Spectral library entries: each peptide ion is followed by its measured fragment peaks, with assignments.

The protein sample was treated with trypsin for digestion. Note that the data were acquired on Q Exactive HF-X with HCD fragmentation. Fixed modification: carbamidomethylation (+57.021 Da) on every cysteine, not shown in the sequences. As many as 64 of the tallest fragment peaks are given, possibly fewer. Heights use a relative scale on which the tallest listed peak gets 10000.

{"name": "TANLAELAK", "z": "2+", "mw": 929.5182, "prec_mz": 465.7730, "mz_values": [101.073, 102.057, 120.083, 127.088, 129.104, 130.088, 145.099, 147.115, 155.120, 173.094, 173.131, 183.115, 185.131, 185.168, 186.090, 200.142, 201.090, 201.126, 211.111, 215.142, 218.153, 228.137, 229.119, 258.149, 276.159, 287.138, 294.186, 298.143, 299.175, 300.943, 314.174, 325.191, 331.238, 353.187, 357.180, 362.702, 373.177, 383.234, 385.213, 390.203, 400.226, 411.190, 428.216, 442.274, 456.772, 460.283, 482.232, 486.262, 503.289, 513.309, 531.321, 541.303, 595.315, 612.344, 616.375, 644.407, 654.387, 703.408, 741.422, 758.450, 812.468, 829.488, 832.433, 840.460], "intensity_values": [1135, 270, 217, 268, 1267, 470, 10000, 1311, 279, 4275, 1450, 2467, 232, 280, 456, 1203, 320, 3071, 528, 233, 1169, 1096, 363, 398, 461, 1179, 224, 430, 649, 468, 944, 243, 1102, 224, 214, 396, 472, 242, 334, 1678, 259, 269, 1145, 367, 279, 1102, 263, 250, 3108, 269, 3333, 492, 288, 383, 606, 2097, 216, 3003, 1041, 5171, 450, 884, 701, 303], "label": ["", "imm. E", "", "", "y1-H2O", "y1-NH3", "a2", "y1", "", "b2", "", "", "int(LA)", "", "int(AN)", "y2-H2O", "int(AE)", "y2-NH3", "", "", "y2", "int(NL)", "", "", "", "b3", "", "", "int(ANL)", "", "int(LAE)", "", "y3", "", "", "", "", "", "int(AELA)", "", "b4", "", "int(NLAE)", "y4-H2O", "prec-H2O 2+", "y4", "", "", "", "y5-H2O", "y5", "", "", "", "", "y6", "", "", "y7-NH3", "y7", "y8-NH3", "y8", "", ""]}
Reliability: secure, 99%

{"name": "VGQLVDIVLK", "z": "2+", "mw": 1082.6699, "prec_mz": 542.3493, "mz_values": [101.073, 120.083, 129.068, 129.104, 130.088, 136.078, 147.115, 155.083, 157.099, 159.093, 169.063, 174.126, 185.168, 186.090, 197.131, 199.183, 201.126, 213.163, 214.158, 229.122, 242.153, 242.189, 254.153, 257.164, 260.200, 285.160, 299.176, 300.922, 324.195, 328.191, 353.223, 359.270, 370.248, 398.190, 398.245, 413.280, 419.047, 427.259, 436.252, 439.225, 441.276, 452.290, 455.298, 472.357, 512.350, 524.293, 540.347, 544.765, 552.314, 573.295, 587.384, 626.356, 650.400, 686.454, 708.402, 725.425, 752.390, 759.377, 799.539, 906.448, 910.579, 927.598, 967.591, 984.622], "intensity_values": [6670, 2306, 652, 3027, 1448, 1162, 3386, 554, 3792, 1257, 1155, 1367, 1271, 3291, 1168, 414, 659, 1338, 1035, 888, 659, 432, 647, 1332, 3516, 8711, 1632, 1202, 513, 3389, 663, 2776, 908, 442, 1709, 515, 473, 1573, 1420, 725, 2075, 528, 6001, 2627, 575, 892, 1807, 704, 522, 572, 5981, 503, 450, 10000, 446, 994, 552, 651, 9634, 456, 1068, 1194, 1740, 7021], "label": ["imm. Q", "", "", "a2", "y1-NH3", "", "y1", "", "b2", "", "", "", "int(LV-CO)", "int(GQ)", "", "", "int(DI-CO)", "int(LV)", "int(QL-CO)", "int(DI)", "int(QL)", "y2-H2O", "", "a3", "y2", "b3", "int(GQL)", "", "", "int(LVD)", "", "y3", "a4", "", "b4", "", "", "int(VDIV)", "", "", "int(LVDI)", "", "y8-H2O 2+", "y4", "", "", "", "", "", "", "y5", "", "", "y6", "b7-NH3", "b7", "", "", "y7", "", "y8-NH3", "y8", "y9-NH3", "y9"]}
Reliability: secure, 99%

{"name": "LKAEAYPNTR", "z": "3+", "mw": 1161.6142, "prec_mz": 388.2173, "mz_values": [102.057, 104.055, 119.051, 129.057, 129.104, 130.088, 131.083, 136.078, 143.120, 147.067, 147.115, 155.084, 157.136, 159.079, 159.115, 169.099, 173.094, 175.122, 185.131, 185.168, 187.110, 201.089, 212.106, 217.139, 217.447, 228.137, 235.625, 240.138, 242.191, 244.138, 272.126, 276.170, 293.177, 300.914, 300.955, 302.184, 310.886, 316.181, 324.693, 362.194, 373.188, 390.214, 397.712, 400.222, 409.229, 417.386, 417.450, 428.218, 439.232, 441.231, 466.258, 470.242, 487.269, 490.764, 513.311, 560.314, 652.340, 659.382, 676.375, 723.381, 794.261, 794.417, 817.446, 881.451], "intensity_values": [429, 460, 284, 284, 2401, 465, 965, 8530, 522, 289, 729, 322, 4163, 617, 649, 396, 442, 1125, 1681, 615, 591, 883, 588, 455, 412, 327, 748, 362, 335, 3909, 473, 717, 378, 397, 610, 561, 323, 428, 616, 547, 606, 2460, 963, 812, 763, 352, 396, 1260, 372, 1924, 915, 1083, 10000, 957, 1231, 831, 596, 456, 370, 1268, 322, 1159, 453, 1201], "label": ["imm. E", "", "", "", "", "", "", "imm. Y", "", "", "", "", "", "", "", "", "int(AE-CO)", "y1", "", "", "", "int(AE)", "int(PN)", "", "", "", "y4-NH3 2+", "", "b2", "y4 2+", "int(AEA)", "y2", "", "", "", "", "", "", "", "", "y3-NH3", "y3", "", "int(KAEA)", "", "", "", "", "", "", "", "y4-NH3", "y4", "", "b5", "", "", "", "b6", "", "", "", "", ""]}
Reliability: secure, 99%

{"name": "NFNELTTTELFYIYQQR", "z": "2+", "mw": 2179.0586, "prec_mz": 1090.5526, "mz_values": [120.083, 147.115, 175.121, 216.101, 226.085, 234.127, 244.095, 249.126, 262.122, 276.161, 277.122, 300.920, 303.181, 334.144, 339.169, 357.180, 359.137, 376.166, 391.165, 401.148, 431.241, 440.219, 446.266, 458.230, 459.229, 477.212, 488.184, 505.210, 556.246, 573.273, 574.321, 594.307, 601.269, 606.267, 618.293, 673.400, 684.303, 685.294, 702.321, 707.394, 719.344, 802.380, 870.459, 887.551, 917.468, 925.962, 926.474, 1002.560, 1015.460, 1017.527, 1032.480, 1101.629, 1130.615, 1172.673, 1173.661, 1259.657, 1287.696, 1360.704, 1416.732, 1461.756, 1526.776, 1562.807, 1574.791, 1675.885], "intensity_values": [2908, 707, 2408, 888, 1000, 4194, 4275, 1620, 7285, 798, 1576, 980, 2275, 744, 1324, 3276, 2013, 2900, 1307, 856, 4041, 861, 1282, 807, 933, 1187, 1749, 7070, 867, 1798, 1014, 10000, 988, 750, 1951, 1561, 871, 721, 1310, 5269, 1214, 738, 8086, 786, 803, 776, 1213, 3613, 710, 6621, 840, 1888, 5444, 1088, 722, 4578, 1230, 4258, 727, 5781, 721, 7285, 699, 2170], "label": ["imm. F", "", "y1", "int(NE-CO)", "int(NE-H2O)", "a2", "int(NE)", "", "b2", "", "", "", "y2", "", "int(NEL-H2O)", "int(NEL)", "b3-NH3", "b3", "int(FNE)", "", "y3", "", "", "int(NELT)", "", "a4", "b4-NH3", "b4", "", "", "", "y4", "b5-NH3", "", "b5", "", "", "", "b6-NH3", "y5", "b6", "b7-H2O", "y6", "", "", "", "", "", "", "y7", "b9-H2O", "", "y8", "", "", "y9", "", "y10", "", "y11", "", "y12", "", "y13"]}
Reliability: secure, 99%

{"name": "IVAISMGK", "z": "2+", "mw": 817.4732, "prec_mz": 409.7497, "mz_values": [101.109, 104.054, 110.073, 120.083, 129.104, 130.088, 136.078, 141.104, 143.120, 147.115, 155.120, 171.115, 175.121, 183.115, 185.167, 186.126, 187.110, 187.147, 189.090, 200.142, 204.137, 213.163, 215.142, 226.158, 230.080, 244.169, 246.185, 257.142, 272.164, 275.175, 279.165, 285.138, 301.118, 302.670, 303.171, 313.671, 315.170, 335.179, 340.151, 368.178, 374.534, 385.203, 386.187, 390.203, 414.711, 422.212, 423.211, 430.197, 432.208, 470.262, 487.218, 489.276, 499.237, 526.230, 533.258, 535.299, 544.243, 603.341, 606.336, 626.332, 697.371, 705.406, 747.355, 828.412], "intensity_values": [571, 1240, 3918, 2439, 8267, 2253, 630, 583, 2788, 4556, 934, 810, 665, 920, 10000, 670, 2089, 5024, 568, 4985, 2510, 3096, 1083, 1616, 1157, 9199, 1127, 848, 931, 1135, 1320, 2366, 705, 772, 994, 623, 1327, 1321, 712, 886, 695, 679, 2654, 688, 703, 3250, 635, 559, 679, 1450, 648, 753, 1285, 591, 1042, 1324, 2844, 1790, 9346, 674, 738, 2324, 1160, 587], "label": ["imm. K", "imm. M", "", "", "y1-H2O", "y1-NH3", "", "", "", "y1", "", "", "", "", "a2", "y2-H2O", "y2-NH3", "", "", "", "y2", "b2", "", "", "", "", "", "", "int(AIS)", "", "", "", "", "", "", "", "", "y3", "", "", "", "", "", "", "", "y4", "", "", "", "", "", "", "", "", "", "y5", "", "", "y6", "", "", "y7", "", ""]}
Reliability: secure, 99%